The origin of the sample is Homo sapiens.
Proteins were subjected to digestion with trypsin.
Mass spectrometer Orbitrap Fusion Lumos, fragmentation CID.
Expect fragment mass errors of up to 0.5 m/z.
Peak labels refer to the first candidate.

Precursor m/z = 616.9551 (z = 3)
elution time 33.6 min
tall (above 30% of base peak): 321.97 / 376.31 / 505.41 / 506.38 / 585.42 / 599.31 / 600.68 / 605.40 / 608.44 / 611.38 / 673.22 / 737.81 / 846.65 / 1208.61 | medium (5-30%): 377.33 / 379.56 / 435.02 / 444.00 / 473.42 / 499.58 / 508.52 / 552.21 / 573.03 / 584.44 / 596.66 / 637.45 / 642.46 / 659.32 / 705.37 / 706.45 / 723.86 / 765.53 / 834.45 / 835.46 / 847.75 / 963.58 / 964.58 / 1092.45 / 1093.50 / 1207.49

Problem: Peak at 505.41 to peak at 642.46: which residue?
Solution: The gap amounts to 137.05; the matching residue is histidine (H) at residue mass 137.06.

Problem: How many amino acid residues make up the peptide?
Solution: The peptide has 10 residues.

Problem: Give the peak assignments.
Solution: 321.97: y3 2+; 376.31: y1; 377.33: y1 M+1; 379.56: y4 2+; 435.02: y5-H2O 2+; 444.00: y5 2+; 473.42: b5-H2O 2+; 505.41: y2; 506.38: y2 M+1; 508.52: y6 2+; 573.03: y7 2+; 611.38: p-H2O 3+; 637.45: y8 2+; 642.46: y3; 673.22: b8 2+; 705.37: b3; 834.45: b4; 963.58: b5; 1092.45: b6; 1207.49: b7

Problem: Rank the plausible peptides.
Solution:
* [+229.1629]-C[+57.0215]WEEEEDHEK[+229.1629] | 99%